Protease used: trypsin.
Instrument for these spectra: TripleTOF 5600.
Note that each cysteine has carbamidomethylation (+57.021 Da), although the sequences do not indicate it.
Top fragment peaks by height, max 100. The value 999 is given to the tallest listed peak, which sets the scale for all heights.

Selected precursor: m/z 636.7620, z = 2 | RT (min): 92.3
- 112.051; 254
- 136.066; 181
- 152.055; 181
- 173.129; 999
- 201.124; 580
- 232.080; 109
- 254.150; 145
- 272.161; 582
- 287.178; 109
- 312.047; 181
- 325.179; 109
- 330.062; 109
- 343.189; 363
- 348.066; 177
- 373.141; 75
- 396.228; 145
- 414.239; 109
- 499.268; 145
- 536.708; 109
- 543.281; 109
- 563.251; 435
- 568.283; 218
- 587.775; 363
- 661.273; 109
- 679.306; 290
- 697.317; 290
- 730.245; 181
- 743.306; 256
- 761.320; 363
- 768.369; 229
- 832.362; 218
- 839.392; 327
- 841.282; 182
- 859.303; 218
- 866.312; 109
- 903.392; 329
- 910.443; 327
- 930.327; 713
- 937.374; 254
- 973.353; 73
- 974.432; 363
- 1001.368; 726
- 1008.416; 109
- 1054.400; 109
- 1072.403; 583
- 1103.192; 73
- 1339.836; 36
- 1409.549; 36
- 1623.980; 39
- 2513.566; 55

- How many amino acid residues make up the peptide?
  Number of residues: 12.

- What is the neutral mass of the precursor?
  1271.509 Da, the result of (m/z minus 1.00728) times 2.

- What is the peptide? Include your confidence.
  SLAAAES(ph)PDGM(ox)K
Conf.: firm

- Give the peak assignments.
  563.251 -> y5, 730.245 -> y6 +S(ph), 859.303 -> y7 +E, 930.327 -> y8 +A, 1001.368 -> y9 +A, 1072.403 -> y10 +A, 536.708 -> y10++, 201.124 -> b2 +SL, 272.161 -> b3 +A, 414.239 -> b5 +AA, 543.281 -> b6 +E, 761.320 -> y7-H3PO4, 841.282 -> y7-H2O, 832.362 -> y8-H3PO4, 903.392 -> y9-H3PO4, 937.374 -> y9-CH4SO, 974.432 -> y10-H3PO4, 1054.400 -> y10-H2O, 254.150 -> b3-H2O, 396.228 -> b5-H2O, 173.129 -> a2, 587.775 -> prec-H3PO4++

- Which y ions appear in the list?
  y5, y6, y7, y8, y9 and y10.

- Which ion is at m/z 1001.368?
  Assignment for m/z 1001.368: y9, i.e. the last 9 residues (AAESPDGMK), charge 1+.

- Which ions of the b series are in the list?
  b2, b3, b5 and b6.

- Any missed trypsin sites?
  No missed sites.